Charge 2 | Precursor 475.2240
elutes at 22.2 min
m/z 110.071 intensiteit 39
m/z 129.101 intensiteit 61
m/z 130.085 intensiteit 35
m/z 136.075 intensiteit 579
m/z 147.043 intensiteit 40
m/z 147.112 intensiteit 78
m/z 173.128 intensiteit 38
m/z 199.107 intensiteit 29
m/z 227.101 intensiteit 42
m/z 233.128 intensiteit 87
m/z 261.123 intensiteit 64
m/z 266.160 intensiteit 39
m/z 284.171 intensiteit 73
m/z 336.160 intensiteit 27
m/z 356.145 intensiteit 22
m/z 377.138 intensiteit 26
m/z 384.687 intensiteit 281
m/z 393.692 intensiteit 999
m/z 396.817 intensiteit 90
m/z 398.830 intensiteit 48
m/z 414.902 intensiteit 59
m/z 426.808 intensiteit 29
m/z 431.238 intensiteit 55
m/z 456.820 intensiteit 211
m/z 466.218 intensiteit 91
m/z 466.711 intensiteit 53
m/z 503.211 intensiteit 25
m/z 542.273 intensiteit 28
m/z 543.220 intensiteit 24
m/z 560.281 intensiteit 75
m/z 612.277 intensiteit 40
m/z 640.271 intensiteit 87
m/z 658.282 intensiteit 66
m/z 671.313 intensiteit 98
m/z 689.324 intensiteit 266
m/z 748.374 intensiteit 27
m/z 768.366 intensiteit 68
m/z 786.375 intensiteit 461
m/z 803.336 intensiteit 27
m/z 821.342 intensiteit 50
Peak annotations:
- 110.071: H immonium
- 129.101: y1-18
- 130.085: y1-17
- 136.075: Y immonium
- 147.112: y1
- 199.107: int. PE-28
- 227.101: int. PE
- 233.128: a2
- 261.123: b2
- 266.160: y2-18
- 284.171: y2
- 336.160: y5-18^2
- 356.145: int. PEE
- 384.687: y6-18^2
- 393.692: y6^2
- 431.238: y3
- 466.218: prec-18^2
- 466.711: prec-17^2
- 503.211: int. PEEF
- 542.273: y4-18
- 543.220: int. EEFH
- 560.281: y4
- 640.271: int. PEEFH
- 671.313: y5-18
- 689.324: y5
- 768.366: y6-18
- 786.375: y6
- 803.336: b6
Best match: YPEEFHK - secure, 99%
Modified residues: none | Chemical formula: C45H60N10O13 | Theoretical neutral mass: 948.4341 Da | Precursor error: -0.7 ppm | Bonds covered: 6 of 6 | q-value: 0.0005 | Precursor neutral mass: 948.433 Da

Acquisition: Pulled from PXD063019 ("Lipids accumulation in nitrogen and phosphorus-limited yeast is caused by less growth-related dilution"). Species in the dataset: Yarrowia lipolytica and Rhodotorula toruloides. Enzymatic digestion was performed using trypsin. The spectra were recorded with HCD fragmentation.